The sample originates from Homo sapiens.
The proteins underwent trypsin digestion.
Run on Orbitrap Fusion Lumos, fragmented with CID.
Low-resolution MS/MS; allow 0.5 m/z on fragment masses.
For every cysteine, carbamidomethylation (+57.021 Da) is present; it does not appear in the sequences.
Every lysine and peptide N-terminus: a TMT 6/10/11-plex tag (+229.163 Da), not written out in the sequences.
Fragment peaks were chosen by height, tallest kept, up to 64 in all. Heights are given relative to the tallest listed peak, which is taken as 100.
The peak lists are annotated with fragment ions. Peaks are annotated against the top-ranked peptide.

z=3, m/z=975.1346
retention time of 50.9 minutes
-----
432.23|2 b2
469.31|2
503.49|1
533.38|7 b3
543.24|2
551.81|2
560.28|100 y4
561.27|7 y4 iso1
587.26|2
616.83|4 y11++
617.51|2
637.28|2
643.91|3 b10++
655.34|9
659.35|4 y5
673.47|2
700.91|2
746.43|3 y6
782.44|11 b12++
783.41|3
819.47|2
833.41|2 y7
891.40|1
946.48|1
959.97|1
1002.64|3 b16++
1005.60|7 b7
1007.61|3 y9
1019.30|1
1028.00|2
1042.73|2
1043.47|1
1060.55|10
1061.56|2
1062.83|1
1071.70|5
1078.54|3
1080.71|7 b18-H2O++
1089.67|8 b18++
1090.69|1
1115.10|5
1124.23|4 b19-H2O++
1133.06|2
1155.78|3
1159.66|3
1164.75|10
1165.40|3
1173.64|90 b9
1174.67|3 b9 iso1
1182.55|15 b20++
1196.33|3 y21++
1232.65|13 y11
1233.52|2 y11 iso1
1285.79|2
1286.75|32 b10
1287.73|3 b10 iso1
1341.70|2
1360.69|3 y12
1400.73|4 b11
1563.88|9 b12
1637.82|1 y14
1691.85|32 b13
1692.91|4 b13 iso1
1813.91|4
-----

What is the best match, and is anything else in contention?
TTTPNM(+15.99)NPAINYQPQSSSSVPCQR, very high

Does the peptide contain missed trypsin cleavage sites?
No.

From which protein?
Transcriptional repressor p66-beta (GATAD2B, Q8WXI9), residues 287 to 310.